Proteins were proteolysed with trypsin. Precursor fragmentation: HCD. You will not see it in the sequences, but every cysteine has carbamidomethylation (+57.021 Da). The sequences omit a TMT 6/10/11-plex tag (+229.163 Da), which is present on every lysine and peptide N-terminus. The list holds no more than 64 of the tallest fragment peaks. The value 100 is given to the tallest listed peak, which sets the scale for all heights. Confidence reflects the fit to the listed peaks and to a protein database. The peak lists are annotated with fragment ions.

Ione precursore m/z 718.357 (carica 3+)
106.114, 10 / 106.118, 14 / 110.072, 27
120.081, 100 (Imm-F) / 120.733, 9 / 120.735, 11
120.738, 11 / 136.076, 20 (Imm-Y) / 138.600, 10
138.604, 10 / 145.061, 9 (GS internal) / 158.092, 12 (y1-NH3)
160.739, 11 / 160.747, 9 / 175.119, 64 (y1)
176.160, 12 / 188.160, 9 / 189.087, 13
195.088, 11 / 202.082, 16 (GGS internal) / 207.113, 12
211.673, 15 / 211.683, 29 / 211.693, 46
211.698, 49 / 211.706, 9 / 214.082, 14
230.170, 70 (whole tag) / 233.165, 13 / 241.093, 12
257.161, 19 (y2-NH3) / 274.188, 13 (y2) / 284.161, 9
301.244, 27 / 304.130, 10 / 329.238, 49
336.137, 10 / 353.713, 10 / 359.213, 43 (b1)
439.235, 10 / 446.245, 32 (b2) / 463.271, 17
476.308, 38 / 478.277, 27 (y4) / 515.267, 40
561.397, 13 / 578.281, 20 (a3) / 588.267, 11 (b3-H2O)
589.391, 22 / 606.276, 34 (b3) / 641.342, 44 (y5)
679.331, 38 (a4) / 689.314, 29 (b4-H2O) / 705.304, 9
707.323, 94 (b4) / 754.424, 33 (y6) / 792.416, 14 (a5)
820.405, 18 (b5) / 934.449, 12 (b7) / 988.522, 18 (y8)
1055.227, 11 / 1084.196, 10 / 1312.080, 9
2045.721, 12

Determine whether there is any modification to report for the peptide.
No modification to report.

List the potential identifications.
ESCTIGGSGSSFIYGFVR 0.99

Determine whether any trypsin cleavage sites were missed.
No missed cleavages.